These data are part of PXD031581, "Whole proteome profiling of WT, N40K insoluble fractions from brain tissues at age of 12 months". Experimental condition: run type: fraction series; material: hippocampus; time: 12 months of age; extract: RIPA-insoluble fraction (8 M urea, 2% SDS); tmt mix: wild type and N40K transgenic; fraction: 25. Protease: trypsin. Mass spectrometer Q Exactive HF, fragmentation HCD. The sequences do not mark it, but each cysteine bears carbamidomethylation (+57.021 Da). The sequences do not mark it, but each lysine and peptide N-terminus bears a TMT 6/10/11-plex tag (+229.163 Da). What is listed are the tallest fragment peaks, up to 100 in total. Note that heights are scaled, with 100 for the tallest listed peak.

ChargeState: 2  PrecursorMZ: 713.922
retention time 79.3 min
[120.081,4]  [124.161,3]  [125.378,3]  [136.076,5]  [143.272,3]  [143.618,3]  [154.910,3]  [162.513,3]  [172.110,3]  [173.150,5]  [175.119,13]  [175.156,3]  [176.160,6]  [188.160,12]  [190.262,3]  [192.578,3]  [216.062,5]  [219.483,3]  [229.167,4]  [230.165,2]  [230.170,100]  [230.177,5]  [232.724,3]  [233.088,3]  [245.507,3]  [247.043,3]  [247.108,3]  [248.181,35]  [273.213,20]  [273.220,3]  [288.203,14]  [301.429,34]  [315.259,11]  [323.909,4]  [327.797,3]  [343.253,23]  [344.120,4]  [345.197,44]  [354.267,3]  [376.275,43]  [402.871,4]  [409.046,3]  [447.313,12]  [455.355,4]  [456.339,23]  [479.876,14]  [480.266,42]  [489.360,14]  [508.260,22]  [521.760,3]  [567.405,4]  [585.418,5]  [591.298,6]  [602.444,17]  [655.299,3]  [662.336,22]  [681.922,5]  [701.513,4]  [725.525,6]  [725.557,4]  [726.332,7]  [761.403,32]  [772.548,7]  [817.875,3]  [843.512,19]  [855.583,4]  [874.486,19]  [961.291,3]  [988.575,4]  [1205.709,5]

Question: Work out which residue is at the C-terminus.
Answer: Lysine, written K.

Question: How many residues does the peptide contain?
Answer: Number of residues: 8.

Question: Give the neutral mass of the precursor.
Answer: Result 1425.829 Da; calc: (m/z − 1.00728) × 2.

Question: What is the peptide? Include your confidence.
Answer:
1. DYM(+15.99)AVLIK (almost certain)

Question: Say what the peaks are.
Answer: 136.08 (imm. Y), 230.17 (intact tag), 345.20 (b1), 376.28 (y1), 480.27 (a2), 489.36 (y2), 508.26 (b2), 585.42 (y3-NH3), 591.30 (b3-CH4SO), 602.44 (y3), 655.30 (b3), 662.34 (b4-CH4SO), 681.92 (precursor-CH4SO 2+), 701.51 (y4), 726.33 (b4), 761.40 (b5-CH4SO), 772.55 (y5), 855.58 (y6-CH4SO), 874.49 (b6-CH4SO)

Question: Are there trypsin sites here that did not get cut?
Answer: Zero missed sites.

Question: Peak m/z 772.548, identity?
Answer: For m/z 772.548, the assignment is y5: the last 5 residues (AVLIK), charge 1+.

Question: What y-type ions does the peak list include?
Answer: y1, y2, y3, y4 and y5.

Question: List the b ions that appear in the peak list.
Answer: b1, b2, b3 and b4.